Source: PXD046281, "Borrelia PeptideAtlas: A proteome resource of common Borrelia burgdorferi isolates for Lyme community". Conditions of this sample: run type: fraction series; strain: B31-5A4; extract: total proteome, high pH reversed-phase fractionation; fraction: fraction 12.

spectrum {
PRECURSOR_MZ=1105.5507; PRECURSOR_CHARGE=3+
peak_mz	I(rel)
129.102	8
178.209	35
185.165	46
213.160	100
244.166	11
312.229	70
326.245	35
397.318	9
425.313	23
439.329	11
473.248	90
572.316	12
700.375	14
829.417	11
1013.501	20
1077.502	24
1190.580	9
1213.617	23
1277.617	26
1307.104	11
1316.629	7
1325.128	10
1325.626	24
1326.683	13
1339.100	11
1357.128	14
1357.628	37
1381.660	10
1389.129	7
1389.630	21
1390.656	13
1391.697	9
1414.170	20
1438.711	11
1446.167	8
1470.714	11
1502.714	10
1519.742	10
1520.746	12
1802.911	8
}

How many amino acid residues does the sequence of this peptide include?
The peptide has 29 residues.

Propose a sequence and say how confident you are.
VLVLLTDM[Oxidation]TNFADAM[Oxidation]KEISITM[Oxidation]EQVPSNR
Assignment confidence: 99%

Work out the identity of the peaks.
a2 at 185.165; b2 at 213.160; b3 at 312.229; int. LVL at 326.245; a4 at 397.318; b4 at 425.313; int. LVLL at 439.329; y4 at 473.248; y5 at 572.316; y6 at 700.375; y7 at 829.417; y9-CH4SO at 1013.501; y9 at 1077.502; y10 at 1190.580; y11-CH4SO at 1213.617; y11 at 1277.617; y24-CH4SO^2 at 1357.128; y24-CH4SO^2 M+1 at 1357.628; y24^2 at 1389.129; y24^2 M+1 at 1389.630; y13 at 1519.742; y13 M+1 at 1520.746

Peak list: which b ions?
b2, b3 and b4.

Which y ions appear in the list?
y4, y5, y6, y7, y9, y10, y11, y13 and y24.

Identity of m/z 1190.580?
It is y10 at m/z 1190.580: the last 10 residues (ITMEQVPSNR), charge 1+.